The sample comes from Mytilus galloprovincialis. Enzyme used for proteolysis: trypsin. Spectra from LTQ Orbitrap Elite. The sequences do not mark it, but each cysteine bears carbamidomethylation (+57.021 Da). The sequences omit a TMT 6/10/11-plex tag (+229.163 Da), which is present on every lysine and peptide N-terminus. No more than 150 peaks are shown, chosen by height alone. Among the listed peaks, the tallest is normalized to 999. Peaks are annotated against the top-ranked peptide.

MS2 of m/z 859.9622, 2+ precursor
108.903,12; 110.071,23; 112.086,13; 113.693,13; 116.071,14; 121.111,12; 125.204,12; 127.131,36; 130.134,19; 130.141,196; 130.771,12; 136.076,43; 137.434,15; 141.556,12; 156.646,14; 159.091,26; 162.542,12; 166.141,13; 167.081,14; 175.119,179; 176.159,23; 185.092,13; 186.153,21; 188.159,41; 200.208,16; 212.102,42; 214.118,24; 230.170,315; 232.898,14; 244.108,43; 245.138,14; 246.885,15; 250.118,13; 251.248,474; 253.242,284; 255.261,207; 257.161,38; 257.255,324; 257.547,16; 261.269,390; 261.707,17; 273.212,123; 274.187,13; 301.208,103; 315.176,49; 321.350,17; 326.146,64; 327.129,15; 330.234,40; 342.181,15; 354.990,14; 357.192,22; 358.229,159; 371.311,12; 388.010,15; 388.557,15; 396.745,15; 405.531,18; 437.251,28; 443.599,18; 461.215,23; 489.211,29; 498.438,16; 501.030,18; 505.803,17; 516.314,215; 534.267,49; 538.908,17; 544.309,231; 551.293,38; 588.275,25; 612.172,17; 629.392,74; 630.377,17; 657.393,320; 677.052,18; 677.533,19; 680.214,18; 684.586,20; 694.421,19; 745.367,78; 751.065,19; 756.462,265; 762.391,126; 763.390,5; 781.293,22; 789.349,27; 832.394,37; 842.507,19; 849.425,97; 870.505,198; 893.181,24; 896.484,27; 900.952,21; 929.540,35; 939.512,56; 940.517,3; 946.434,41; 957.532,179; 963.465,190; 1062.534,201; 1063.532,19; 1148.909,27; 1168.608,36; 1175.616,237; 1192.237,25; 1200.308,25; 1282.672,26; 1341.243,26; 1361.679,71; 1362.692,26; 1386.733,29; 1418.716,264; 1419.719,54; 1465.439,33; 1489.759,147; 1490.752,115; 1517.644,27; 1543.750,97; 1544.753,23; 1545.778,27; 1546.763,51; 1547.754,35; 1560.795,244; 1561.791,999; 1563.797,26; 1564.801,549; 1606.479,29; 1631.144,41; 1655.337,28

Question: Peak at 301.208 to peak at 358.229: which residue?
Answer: The step is 57.021; glycine (G) has residue mass 57.021 and matches it.

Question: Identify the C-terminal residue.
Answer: The residue is arginine (R).

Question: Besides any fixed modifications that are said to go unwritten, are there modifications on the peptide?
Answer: No modifications to list.

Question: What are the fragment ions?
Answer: R-NH3 immonium at 112.086, reporter ion at 127.131, reporter ion at 130.134, reporter ion at 130.141, Y immonium at 136.076, W immonium at 159.091, int SP-H2O at 167.081, y1 at 175.119, int SP at 185.092, int PN at 212.102, int VN at 214.118, intact tag at 230.170, int GW at 244.108, y2-NH3 at 257.161, a1 at 273.212, y2 at 274.187, b1 at 301.208, int PNN at 326.146, a2 at 330.234, int GWL at 357.192, b2 at 358.229, y3 at 437.251, int PNNY at 489.211, a3 at 516.314, y4-NH3 at 534.267, b3 at 544.309, y4 at 551.293, int PNNYV at 588.275, b4 at 657.393, y6-NH3 at 745.367, b5 at 756.462, y6 at 762.391, y6+i at 763.390, y7-NH3 at 832.394, a6 at 842.507, y7 at 849.425, b6 at 870.505, a7 at 929.540, y8-NH3 at 946.434, b7 at 957.532, y8 at 963.465, y9 at 1062.534, y9+i at 1063.532, y10 at 1175.616, b10 at 1282.672, y12 at 1418.716, y12+i at 1419.719

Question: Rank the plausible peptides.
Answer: AGWLVNSPNNYVR (prob. 0.99)